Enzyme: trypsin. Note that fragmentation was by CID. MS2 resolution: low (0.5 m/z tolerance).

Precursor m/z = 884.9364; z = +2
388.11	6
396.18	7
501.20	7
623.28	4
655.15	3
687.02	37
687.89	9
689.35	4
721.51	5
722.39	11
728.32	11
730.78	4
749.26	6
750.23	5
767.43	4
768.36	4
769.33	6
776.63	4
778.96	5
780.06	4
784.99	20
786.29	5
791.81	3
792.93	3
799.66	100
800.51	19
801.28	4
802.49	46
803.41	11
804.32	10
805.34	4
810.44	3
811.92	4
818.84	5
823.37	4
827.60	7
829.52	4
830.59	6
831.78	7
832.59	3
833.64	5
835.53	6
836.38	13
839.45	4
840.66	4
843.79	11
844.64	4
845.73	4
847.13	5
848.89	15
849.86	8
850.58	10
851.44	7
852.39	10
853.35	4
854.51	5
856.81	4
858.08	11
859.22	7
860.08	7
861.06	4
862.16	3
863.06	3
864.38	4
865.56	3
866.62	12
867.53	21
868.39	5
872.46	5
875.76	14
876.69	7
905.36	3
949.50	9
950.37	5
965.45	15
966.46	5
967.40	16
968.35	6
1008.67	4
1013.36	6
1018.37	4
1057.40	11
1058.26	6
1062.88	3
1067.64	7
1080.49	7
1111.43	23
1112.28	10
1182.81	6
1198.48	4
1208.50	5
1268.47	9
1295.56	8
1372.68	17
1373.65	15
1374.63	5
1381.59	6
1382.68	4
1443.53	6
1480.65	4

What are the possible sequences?
* TVIC[+57.0215]SQDYPGFIVNR	99%

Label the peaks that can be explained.
mz,ion
388.11,y3
501.20,y4
689.35,b6
728.32,y12(2+)
784.99,y13(2+)
786.29,b7-H2O
802.49,y7
803.41,y7+i
875.76,precursor-H2O(2+)
949.50,b8-H2O
965.45,y8
966.46,y8+i
967.40,b8
968.35,b8+i
1080.49,y9
1208.50,y10
1268.47,b11
1295.56,y11
1381.59,b12
1382.68,b12+i
1480.65,b13